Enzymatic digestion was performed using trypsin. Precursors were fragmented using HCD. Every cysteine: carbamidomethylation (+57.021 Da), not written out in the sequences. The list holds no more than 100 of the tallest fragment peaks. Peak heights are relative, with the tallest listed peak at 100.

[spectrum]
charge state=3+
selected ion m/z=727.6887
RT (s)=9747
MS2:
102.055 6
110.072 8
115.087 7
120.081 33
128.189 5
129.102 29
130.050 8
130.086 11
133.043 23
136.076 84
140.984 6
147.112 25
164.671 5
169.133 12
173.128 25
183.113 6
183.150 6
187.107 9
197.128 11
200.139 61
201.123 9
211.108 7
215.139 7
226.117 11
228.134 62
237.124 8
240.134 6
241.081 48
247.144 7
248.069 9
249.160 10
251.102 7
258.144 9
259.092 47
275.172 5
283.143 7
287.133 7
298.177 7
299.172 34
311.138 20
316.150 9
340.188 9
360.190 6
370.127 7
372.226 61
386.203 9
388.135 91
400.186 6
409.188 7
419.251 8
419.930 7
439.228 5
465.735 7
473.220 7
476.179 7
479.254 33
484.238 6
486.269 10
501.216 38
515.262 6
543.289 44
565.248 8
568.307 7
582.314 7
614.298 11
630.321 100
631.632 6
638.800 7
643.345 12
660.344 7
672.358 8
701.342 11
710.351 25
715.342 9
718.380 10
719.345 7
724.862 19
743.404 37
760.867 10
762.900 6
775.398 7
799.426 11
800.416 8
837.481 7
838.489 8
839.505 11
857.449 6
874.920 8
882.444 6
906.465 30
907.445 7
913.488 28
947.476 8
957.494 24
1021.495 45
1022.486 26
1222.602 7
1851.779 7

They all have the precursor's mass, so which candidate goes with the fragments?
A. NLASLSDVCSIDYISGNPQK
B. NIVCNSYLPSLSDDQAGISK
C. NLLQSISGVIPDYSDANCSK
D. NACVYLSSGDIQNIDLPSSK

NLASLSDVCSIDYISGNPQK, candidate A. The b and y ion matches total 14 for A, 3 for B, 2 for C and 1 for D.

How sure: confident
Explained peaks:
m/z 147.112: y1 +K
m/z 275.172: y2 +Q
m/z 372.226: y3 +P
m/z 486.269: y4 +N
m/z 543.289: y5 +G
m/z 630.321: y6 +S
m/z 743.404: y7 +I
m/z 906.465: y8 +Y
m/z 1021.495: y9 +D
m/z 228.134: b2 +NL
m/z 299.172: b3 +A
m/z 386.203: b4 +S
m/z 701.342: b7 +LSD
m/z 800.416: b8 +V
m/z 129.102: y1-18
m/z 130.086: y1-17
m/z 258.144: y2-17
m/z 211.108: b2-17
m/z 568.307: b6-18
m/z 200.139: a2
m/z 173.128: internal SL-28
m/z 183.113: internal SL-18
m/z 201.123: internal SL
m/z 226.117: internal PQ
m/z 248.069: internal CS
m/z 316.150: internal LSD
m/z 476.179: internal CSID
m/z 133.043: immonium C(cam)
m/z 136.076: immonium Y